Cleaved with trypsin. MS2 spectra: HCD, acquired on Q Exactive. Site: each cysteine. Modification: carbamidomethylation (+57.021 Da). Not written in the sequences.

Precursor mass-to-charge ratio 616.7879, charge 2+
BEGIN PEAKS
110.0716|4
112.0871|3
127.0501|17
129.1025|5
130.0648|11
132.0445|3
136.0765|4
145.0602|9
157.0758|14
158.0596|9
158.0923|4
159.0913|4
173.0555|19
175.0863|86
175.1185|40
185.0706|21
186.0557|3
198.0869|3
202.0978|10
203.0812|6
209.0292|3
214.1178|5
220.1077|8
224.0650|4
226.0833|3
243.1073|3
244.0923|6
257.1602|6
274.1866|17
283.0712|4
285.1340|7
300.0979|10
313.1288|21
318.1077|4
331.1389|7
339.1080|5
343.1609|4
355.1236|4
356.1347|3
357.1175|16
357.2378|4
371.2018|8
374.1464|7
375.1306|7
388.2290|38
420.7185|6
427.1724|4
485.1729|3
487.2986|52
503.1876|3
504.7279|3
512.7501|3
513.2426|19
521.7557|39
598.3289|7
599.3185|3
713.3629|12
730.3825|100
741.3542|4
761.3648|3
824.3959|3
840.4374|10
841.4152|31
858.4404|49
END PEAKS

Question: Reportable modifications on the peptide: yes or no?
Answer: Yes. What should be reported: oxidation on W3.

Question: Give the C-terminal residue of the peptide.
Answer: Arginine, symbol R.

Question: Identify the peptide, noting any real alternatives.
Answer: GDW(+15.99)QNEVNVR, probable, 90%

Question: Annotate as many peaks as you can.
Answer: 730.3825 is y6 | 487.2986 is y4 | 858.4404 is y7 | 175.1185 is y1 | 521.7557 is y8-18(2+) | 388.2290 is y3 | 841.4152 is y7-17 | 173.0555 is b2 | 274.1866 is y2 | 357.1175 is b3-18 | 713.3629 is y6-17 | 840.4374 is y7-18 | 145.0602 is a2 | 371.2018 is y3-17 | 375.1306 is b3 | 598.3289 is y5-18 | 331.1389 is int(W(+15.99)Q) | 257.1602 is y2-17 | 420.7185 is y7-18(2+) | 244.0923 is int(NE) | 214.1178 is int(VN) | 318.1077 is int(DW(+15.99)) | 158.0923 is y1-17 | 159.0913 is Imm-W | 343.1609 is int(NEV) | 226.0833 is int(NE-18) | 503.1876 is b4 | 485.1729 is b4-18 | 243.1073 is int(QN) | 112.0871 is Imm-R-17 | 599.3185 is y5-17

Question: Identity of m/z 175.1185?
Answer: The peak at m/z 175.1185 comes from y1, that is, the last residue (R), charge 1+.